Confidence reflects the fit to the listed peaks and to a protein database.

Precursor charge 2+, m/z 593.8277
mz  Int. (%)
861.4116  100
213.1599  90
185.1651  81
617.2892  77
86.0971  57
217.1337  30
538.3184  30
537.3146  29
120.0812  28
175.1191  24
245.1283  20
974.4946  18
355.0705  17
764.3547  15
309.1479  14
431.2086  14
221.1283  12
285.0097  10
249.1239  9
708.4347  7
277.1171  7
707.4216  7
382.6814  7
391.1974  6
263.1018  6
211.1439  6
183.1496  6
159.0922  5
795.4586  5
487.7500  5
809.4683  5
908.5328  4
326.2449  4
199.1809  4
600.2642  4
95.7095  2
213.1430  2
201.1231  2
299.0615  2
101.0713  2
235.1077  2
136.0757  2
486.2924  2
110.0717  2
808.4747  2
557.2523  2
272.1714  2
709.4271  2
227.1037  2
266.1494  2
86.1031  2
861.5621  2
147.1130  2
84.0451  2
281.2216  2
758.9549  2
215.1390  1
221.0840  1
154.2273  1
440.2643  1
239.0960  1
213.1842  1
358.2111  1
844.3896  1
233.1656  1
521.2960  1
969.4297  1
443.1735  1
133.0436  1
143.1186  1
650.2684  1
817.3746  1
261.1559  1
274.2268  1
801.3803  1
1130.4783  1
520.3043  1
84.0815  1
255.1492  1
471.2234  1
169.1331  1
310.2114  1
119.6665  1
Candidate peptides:
#1 VILPFPETDR	99%
Mass error: +1.2 ppm | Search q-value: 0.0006 | Source protein: RH49330p (Sccpdh2, Q9VG81) | Position in protein: 240-249 | Observed mass: 1185.641 Da
Annotated peaks: imm E-H2O = 84.0451 | imm L/I = 86.0971 | imm F = 120.0812 | y1 = 175.1191 | int LP-CO = 183.1496 | a2 = 185.1651 | int LP = 211.1439 | b2 = 213.1599 | int PF-CO = 217.1337 | int PE = 227.1037 | int PF = 245.1283 | y5++ = 309.1479 | b3 = 326.2449 | int LPF = 358.2111 | y6++ = 382.6814 | y3 = 391.1974 | y7++ = 431.2086 | int PFPE = 471.2234 | y8++ = 487.7500 | y5-NH3 = 600.2642 | y5 = 617.2892 | y6 = 764.3547 | y7-NH3 = 844.3896 | y7 = 861.4116 | y8 = 974.4946

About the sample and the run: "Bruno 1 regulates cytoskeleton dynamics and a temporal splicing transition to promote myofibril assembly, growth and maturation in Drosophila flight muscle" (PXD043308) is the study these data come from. The analysed material came from Drosophila melanogaster. Experimental condition: material: flight muscle. Proteins were proteolysed with trypsin. Which instrument and fragmentation? Q Exactive HF and HCD.